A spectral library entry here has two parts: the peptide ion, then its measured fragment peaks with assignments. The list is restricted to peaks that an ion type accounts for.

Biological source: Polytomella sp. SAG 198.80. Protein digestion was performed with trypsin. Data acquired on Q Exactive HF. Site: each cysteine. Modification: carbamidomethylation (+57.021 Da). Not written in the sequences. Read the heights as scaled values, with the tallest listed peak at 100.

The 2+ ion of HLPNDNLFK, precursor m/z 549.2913
mz: 110.072, int: 7 (imm. H)
mz: 120.081, int: 1 (imm. F)
mz: 129.103, int: 1 (y1-H2O)
mz: 147.113, int: 2 (y1)
mz: 212.103, int: 1 (int. PN)
mz: 223.155, int: 29 (a2)
mz: 230.077, int: 1 (int. ND)
mz: 251.150, int: 20 (b2)
mz: 294.181, int: 4 (y2)
mz: 327.130, int: 5 (int. PND)
mz: 344.120, int: 1 (int. NDN)
mz: 407.266, int: 2 (y3)
mz: 441.173, int: 17 (int. PNDN)
mz: 457.205, int: 2 (int. NDNL)
mz: 521.306, int: 6 (y4)
mz: 554.257, int: 22 (int. PNDNL)
mz: 577.269, int: 2 (b5)
mz: 636.335, int: 4 (y5)
mz: 691.314, int: 15 (b6)
mz: 701.321, int: 5 (int. PNDNLF)
mz: 750.374, int: 4 (y6)
mz: 830.404, int: 13 (y7-NH3)
mz: 847.431, int: 100 (y7)
ID confidence: 0.99

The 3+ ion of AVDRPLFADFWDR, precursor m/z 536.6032
mz: 120.081, int: 27 (imm. F)
mz: 143.118, int: 10 (a2)
mz: 158.092, int: 2 (y1-NH3)
mz: 159.090, int: 5 (imm. W)
mz: 171.112, int: 4 (b2)
mz: 175.119, int: 18 (y1)
mz: 183.148, int: 4 (int. PL-CO)
mz: 211.143, int: 4 (int. PL)
mz: 272.135, int: 3 (y2-H2O)
mz: 290.146, int: 7 (y2)
mz: 442.240, int: 10 (b4)
mz: 476.224, int: 43 (y3)
mz: 623.290, int: 100 (y4)
mz: 652.371, int: 59 (b6)
mz: 661.830, int: 11 (y10^2)
mz: 719.342, int: 54 (y11^2)
mz: 738.313, int: 60 (y5)
mz: 799.439, int: 33 (b7)
mz: 809.360, int: 52 (y6)
mz: 956.431, int: 29 (y7)
mz: 985.506, int: 38 (b9)
mz: 1166.563, int: 50 (y9)
ID confidence: 0.99

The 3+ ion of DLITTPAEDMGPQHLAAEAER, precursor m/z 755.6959
mz: 201.123, int: 12 (a2)
mz: 229.117, int: 13 (b2)
mz: 413.163, int: 10 (int. PAED)
mz: 561.286, int: 6 (y10^2)
mz: 575.279, int: 9 (y5)
mz: 589.795, int: 8 (y11^2)
mz: 646.314, int: 28 (y6)
mz: 655.316, int: 14 (y12^2)
mz: 712.829, int: 13 (y13^2)
mz: 759.395, int: 24 (y7)
mz: 777.351, int: 18 (y14^2)
mz: 812.870, int: 23 (y15^2)
mz: 852.382, int: 12 (y16-H2O^2)
mz: 861.394, int: 100 (y16^2)
mz: 881.426, int: 7 (b17^2)
mz: 896.454, int: 31 (y8)
mz: 911.914, int: 6 (y17^2)
mz: 962.446, int: 10 (y18^2)
mz: 1024.514, int: 10 (y9)
mz: 1121.569, int: 56 (y10)
mz: 1178.589, int: 84 (y11)
mz: 1309.620, int: 37 (y12)
mz: 1424.646, int: 26 (y13)
ID confidence: 0.98

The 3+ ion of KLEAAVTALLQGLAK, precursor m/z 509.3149
mz: 129.102, int: 6 (y1-H2O)
mz: 218.150, int: 7 (y2)
mz: 299.172, int: 9 (int. LQG)
mz: 348.207, int: 14 (b7-H2O^2)
mz: 388.254, int: 26 (y4)
mz: 412.255, int: 5 (int. LLQG)
mz: 442.263, int: 7 (b4)
mz: 499.288, int: 29 (y5-NH3)
mz: 513.302, int: 49 (b5)
mz: 516.312, int: 34 (y5)
mz: 594.359, int: 8 (b6-H2O)
mz: 612.369, int: 50 (b6)
mz: 629.397, int: 100 (y6)
mz: 695.407, int: 39 (b7-H2O)
mz: 713.417, int: 14 (b7)
mz: 742.479, int: 51 (y7)
mz: 766.439, int: 15 (b8-H2O)
mz: 784.454, int: 54 (b8)
mz: 813.513, int: 24 (y8)
mz: 897.539, int: 15 (b9)
ID confidence: 0.99

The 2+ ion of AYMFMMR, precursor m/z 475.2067
mz: 120.080, int: 4 (imm. F)
mz: 136.075, int: 13 (imm. Y)
mz: 158.093, int: 2 (y1-NH3)
mz: 175.118, int: 8 (y1)
mz: 207.112, int: 16 (a2)
mz: 235.108, int: 4 (b2)
mz: 251.121, int: 3 (int. MF-CO)
mz: 279.115, int: 6 (int. MF)
mz: 288.147, int: 18 (y2-H2O)
mz: 289.132, int: 6 (y2-NH3)
mz: 306.159, int: 2 (y2)
mz: 410.156, int: 4 (int. MFM)
mz: 420.174, int: 5 (y3-NH3)
mz: 437.198, int: 7 (y3)
mz: 567.240, int: 3 (y4-NH3)
mz: 584.266, int: 54 (y4)
mz: 698.283, int: 2 (y5-NH3)
mz: 715.305, int: 100 (y5)
ID confidence: 0.99

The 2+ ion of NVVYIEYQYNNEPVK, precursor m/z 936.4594
mz: 129.102, int: 1 (y1-H2O)
mz: 136.075, int: 3 (imm. Y)
mz: 147.112, int: 2 (y1)
mz: 186.123, int: 17 (a2)
mz: 197.128, int: 1 (int. PV)
mz: 214.118, int: 23 (b2)
mz: 235.143, int: 3 (int. VY-CO)
mz: 243.133, int: 2 (int. IE)
mz: 249.159, int: 3 (int. YI-CO)
mz: 263.138, int: 5 (int. VY)
mz: 277.154, int: 2 (int. YI)
mz: 278.113, int: 1 (int. YN)
mz: 285.191, int: 2 (a3)
mz: 292.127, int: 3 (int. YQ)
mz: 296.160, int: 1 (b3-NH3)
mz: 313.185, int: 28 (b3)
mz: 325.222, int: 1 (y3-H2O)
mz: 343.232, int: 15 (y3)
mz: 358.133, int: 2 (int. NNE)
mz: 392.151, int: 1 (int. YNN)
mz: 403.160, int: 4 (int. EYQ-H2O)
mz: 406.197, int: 4 (int. YIE)
mz: 421.172, int: 2 (int. EYQ)
mz: 448.253, int: 1 (a4)
mz: 454.265, int: 7 (y4-H2O)
mz: 476.248, int: 11 (b4)
mz: 521.196, int: 4 (int. YNNE)
mz: 586.319, int: 11 (y5)
mz: 700.359, int: 22 (y6)
mz: 863.423, int: 44 (y7)
mz: 974.450, int: 21 (y8-NH3)
mz: 991.472, int: 23 (y8)
mz: 1154.539, int: 84 (y9)
mz: 1283.582, int: 100 (y10)
mz: 1396.667, int: 72 (y11)
mz: 1542.704, int: 19 (y12-NH3)
mz: 1559.722, int: 87 (y12)
ID confidence: 0.99